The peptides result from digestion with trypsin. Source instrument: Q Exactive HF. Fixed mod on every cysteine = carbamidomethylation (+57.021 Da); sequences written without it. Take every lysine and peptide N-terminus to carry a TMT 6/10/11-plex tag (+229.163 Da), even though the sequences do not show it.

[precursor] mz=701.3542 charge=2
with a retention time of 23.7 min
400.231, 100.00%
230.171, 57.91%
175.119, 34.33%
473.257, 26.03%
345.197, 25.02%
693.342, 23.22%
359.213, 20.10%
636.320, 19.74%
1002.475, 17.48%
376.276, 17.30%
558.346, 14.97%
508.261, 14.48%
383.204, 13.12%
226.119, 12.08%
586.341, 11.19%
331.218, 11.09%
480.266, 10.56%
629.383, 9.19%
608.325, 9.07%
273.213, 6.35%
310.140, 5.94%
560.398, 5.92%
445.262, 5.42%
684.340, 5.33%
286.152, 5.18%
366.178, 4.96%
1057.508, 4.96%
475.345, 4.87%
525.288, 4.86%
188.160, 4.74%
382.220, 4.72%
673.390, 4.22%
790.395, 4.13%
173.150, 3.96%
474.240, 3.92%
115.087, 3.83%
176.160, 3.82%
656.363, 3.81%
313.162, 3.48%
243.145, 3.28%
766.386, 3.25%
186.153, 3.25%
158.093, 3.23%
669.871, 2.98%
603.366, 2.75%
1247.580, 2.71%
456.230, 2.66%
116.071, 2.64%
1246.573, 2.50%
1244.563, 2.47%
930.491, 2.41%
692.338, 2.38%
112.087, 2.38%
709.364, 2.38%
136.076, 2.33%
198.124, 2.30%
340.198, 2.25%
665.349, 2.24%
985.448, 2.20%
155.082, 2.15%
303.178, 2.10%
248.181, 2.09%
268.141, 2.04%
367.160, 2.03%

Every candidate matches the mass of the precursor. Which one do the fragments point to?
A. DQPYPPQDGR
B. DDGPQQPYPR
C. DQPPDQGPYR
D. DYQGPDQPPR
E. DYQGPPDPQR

Answer: E
Matched b and y ions per candidate: 4 for A, 3 for B, 4 for C, 9 for D and 12 for E.

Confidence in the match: near certain, 99%
Identified fragments: 175.12 y1, 303.18 y2, 400.23 y3, 709.36 y6, 766.39 y7, 1057.51 y9, 345.20 b1, 508.26 b2, 636.32 b3, 693.34 b4, 790.40 b5, 1002.48 b7, 158.09 y1-NH3, 286.15 y2-NH3, 382.22 y3-H2O, 383.20 y3-NH3, 985.45 b7-NH3, 480.27 a2, 608.33 a3, 665.35 a4, 155.08 internal GP, 198.12 internal PQ-CO, 226.12 internal PQ, 310.14 internal PPD, 367.16 internal GPPD, 112.09 imm R-NH3, 136.08 imm Y, 230.17 whole tag